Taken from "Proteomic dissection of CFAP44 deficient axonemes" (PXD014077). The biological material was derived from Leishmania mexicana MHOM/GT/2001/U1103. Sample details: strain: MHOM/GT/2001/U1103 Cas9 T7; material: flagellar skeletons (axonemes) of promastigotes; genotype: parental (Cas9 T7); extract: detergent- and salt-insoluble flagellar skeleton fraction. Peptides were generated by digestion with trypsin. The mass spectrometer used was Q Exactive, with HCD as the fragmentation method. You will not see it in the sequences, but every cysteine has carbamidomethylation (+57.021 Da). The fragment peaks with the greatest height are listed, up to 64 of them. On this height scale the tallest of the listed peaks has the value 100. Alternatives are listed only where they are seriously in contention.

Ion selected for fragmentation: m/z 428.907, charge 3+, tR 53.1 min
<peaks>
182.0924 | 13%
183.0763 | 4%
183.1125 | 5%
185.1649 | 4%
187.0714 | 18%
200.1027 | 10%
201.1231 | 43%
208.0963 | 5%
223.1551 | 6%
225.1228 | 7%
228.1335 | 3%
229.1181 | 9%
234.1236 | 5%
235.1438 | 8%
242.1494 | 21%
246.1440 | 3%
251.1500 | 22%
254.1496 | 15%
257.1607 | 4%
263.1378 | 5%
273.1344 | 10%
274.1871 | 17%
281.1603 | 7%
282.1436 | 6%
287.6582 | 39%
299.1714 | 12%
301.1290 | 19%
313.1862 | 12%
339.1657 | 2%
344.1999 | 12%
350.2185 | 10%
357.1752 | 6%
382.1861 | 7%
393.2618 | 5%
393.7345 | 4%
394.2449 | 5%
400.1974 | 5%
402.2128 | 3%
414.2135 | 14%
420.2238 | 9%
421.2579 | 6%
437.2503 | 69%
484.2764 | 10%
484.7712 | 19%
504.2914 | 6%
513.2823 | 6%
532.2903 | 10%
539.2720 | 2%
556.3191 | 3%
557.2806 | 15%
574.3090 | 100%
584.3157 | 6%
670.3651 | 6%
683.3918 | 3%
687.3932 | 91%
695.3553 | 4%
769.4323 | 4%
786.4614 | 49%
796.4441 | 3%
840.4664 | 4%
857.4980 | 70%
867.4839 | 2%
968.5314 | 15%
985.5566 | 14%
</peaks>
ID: ADLQAVLHYVR
Estimated confidence: high
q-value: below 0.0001
Protein: Uncharacterized protein (LMXM_22_0730, E9AVQ7)
Residues: 398-408
Taxon: Leishmania mexicana
Peak identities:
- 274.19: y2+
- 437.25: y3+
- 574.31: y4+
- 287.66: y4++
- 687.39: y5+
- 344.20: y5++
- 786.46: y6+
- 393.73: y6++
- 857.50: y7+
- 985.56: y8+
- 187.07: b2+
- 257.16: y2-NH3+
- 420.22: y3-NH3+
- 557.28: y4-NH3+
- 670.37: y5-NH3+
- 769.43: y6-NH3+
- 840.47: y7-NH3+
- 968.53: y8-NH3+
- 484.77: y8-NH3++
- 282.14: b3-H2O+
- 200.10: internal QA
- 201.12: internal DL-CO
- 223.16: internal LH-CO
- 229.12: internal DL
- 235.14: internal YV-CO
- 242.15: internal LQ
- 251.15: internal LH
- 263.14: internal YV
- 273.13: internal HY-CO
- 299.17: internal QAV
- 301.13: internal HY
- 313.19: internal LQA
- 350.22: internal VLH
- 357.18: internal DLQ
- 400.20: internal HYV
- 414.21: internal LHY
- 421.26: internal AVLH
- 513.28: internal VLHY